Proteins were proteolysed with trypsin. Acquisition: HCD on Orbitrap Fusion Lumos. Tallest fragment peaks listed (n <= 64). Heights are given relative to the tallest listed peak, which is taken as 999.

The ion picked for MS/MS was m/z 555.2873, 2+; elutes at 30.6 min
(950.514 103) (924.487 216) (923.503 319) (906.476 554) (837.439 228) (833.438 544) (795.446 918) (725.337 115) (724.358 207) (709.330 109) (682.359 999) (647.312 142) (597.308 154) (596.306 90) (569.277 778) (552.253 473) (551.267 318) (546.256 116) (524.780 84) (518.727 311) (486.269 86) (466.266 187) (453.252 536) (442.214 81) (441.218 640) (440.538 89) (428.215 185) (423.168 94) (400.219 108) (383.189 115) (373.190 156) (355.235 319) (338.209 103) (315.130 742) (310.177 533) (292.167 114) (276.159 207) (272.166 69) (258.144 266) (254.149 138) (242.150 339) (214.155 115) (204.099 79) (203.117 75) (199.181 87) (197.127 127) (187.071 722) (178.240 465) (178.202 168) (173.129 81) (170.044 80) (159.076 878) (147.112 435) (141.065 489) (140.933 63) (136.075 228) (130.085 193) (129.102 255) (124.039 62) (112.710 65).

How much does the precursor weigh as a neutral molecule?
1108.560 Da = 2 × (m/z − 1.00728).

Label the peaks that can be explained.
mz,ion
147.112,y1 +K
310.177,y2 +Y
441.218,y3 +M
569.277,y4 +Q
682.359,y5 +I
795.446,y6 +L
923.503,y7 +Q
187.071,b2 +GE
315.130,b3 +Q
428.215,b4 +L
129.102,y1-H2O
130.085,y1-NH3
292.167,y2-H2O
551.267,y4-H2O
552.253,y4-NH3
906.476,y7-NH3
159.076,a2
400.219,a4
214.155,internal-QL-CO
242.150,internal-QL
355.235,internal-QLI
373.190,internal-IQM
423.168,internal-QMY
136.075,imm Y

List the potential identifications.
GEQLIQMYK, probability 99%

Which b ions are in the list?
b2, b3 and b4.

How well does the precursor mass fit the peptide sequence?
theoretical_mz=555.2866; error=+1.2 ppm.